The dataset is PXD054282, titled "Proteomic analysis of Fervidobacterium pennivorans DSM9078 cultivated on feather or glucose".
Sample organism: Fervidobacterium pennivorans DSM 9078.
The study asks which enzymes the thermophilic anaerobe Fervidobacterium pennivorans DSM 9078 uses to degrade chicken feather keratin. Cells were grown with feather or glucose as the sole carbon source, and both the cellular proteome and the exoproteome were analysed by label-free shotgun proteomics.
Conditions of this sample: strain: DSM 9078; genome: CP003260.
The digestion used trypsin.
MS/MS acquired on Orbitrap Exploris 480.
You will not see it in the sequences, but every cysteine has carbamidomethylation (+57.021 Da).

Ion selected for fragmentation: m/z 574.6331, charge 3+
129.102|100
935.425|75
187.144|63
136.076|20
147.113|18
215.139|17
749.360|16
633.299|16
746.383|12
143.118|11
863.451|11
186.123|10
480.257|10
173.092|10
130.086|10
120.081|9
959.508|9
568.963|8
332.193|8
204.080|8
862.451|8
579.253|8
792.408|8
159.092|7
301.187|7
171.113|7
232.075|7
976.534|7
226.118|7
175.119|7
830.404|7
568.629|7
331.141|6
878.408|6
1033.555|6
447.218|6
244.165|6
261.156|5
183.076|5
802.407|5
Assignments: 147.113 [y1+], 261.156 [y2+], 332.193 [y3+], 447.218 [y4+], 633.299 [y5+], 746.383 [y6+], 129.102 [y1-H2O+], 130.086 [y1-NH3+], 183.076 [b2-H2O+], 331.141 [b6-NH3++], 830.404 [b8-H2O+], 173.092 [a2+], 568.629 [prec-H2O+++], 568.963 [prec-NH3+++], 136.076 [imm(Y)], 159.092 [imm(W)]
Match: EAGKYEGLKIWDANK
Estimated probability: 90%
Formula: C78H120N20O24
Calculated mass: 1720.8784 Da
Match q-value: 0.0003
Protein: Isoleucine--tRNA ligase (ileS, Q9XDB4)
Protein positions: 351-365
Measured neutral mass: 1720.877 Da
Residues whose order the peaks leave open: E1-K9
Probably mixed in: TIGEGLSMGER, charge 2, m/z 575.28; its peaks: 175.119 [y1+], 215.139 [b2+], 579.253 [y5+], 749.360 [y7+], 878.408 [y8+], 935.425 [y9+]